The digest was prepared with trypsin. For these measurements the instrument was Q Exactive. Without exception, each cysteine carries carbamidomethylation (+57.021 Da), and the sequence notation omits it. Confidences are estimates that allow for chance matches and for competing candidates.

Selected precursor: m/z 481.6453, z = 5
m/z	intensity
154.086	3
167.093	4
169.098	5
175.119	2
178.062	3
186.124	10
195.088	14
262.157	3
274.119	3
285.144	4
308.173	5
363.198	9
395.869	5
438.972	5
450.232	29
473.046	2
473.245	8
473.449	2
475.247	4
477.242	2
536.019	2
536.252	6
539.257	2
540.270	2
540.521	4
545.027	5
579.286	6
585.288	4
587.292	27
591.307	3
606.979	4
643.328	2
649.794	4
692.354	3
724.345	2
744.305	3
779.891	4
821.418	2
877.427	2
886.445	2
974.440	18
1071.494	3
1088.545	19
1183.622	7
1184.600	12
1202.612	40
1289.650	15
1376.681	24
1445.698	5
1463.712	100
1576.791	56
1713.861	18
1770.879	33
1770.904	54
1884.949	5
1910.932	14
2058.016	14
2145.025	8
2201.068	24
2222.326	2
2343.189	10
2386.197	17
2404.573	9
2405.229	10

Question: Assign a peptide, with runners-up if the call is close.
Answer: GKGSFR[Deamidated]GHLSSSPQRPHHSSTR
Probability correct: 90%
Runners-up: none found

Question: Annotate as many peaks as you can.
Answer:
* 167.093 = GH-CO internal
* 169.098 = b2-NH3
* 175.119 = y1
* 186.124 = b2
* 195.088 = GH internal
* 285.144 = y5-H2O^2
* 308.173 = GHL internal
* 363.198 = y3
* 450.232 = y4
* 477.242 = b5
* 587.292 = y5
* 643.328 = y17^3
* 692.354 = y18^3
* 724.345 = y6
* 779.891 = y14-H2O^2
* 877.427 = y16-NH3^2
* 1088.545 = y9-NH3
* 1184.600 = b12-H2O
* 1202.612 = parent^2
* 1289.650 = y11
* 1376.681 = y12
* 1445.698 = y13-H2O
* 1463.712 = y13
* 1576.791 = y14
* 1713.861 = y15
* 1770.879 = y16
* 1910.932 = y17-NH3
* 2058.016 = y18-NH3
* 2145.025 = y19-NH3
* 2201.068 = y20-H2O

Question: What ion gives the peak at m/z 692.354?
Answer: m/z 692.354 is labelled y18^3, which refers to the last 18 residues (FRGHLSSSPQRPHHSSTR), charge 3+.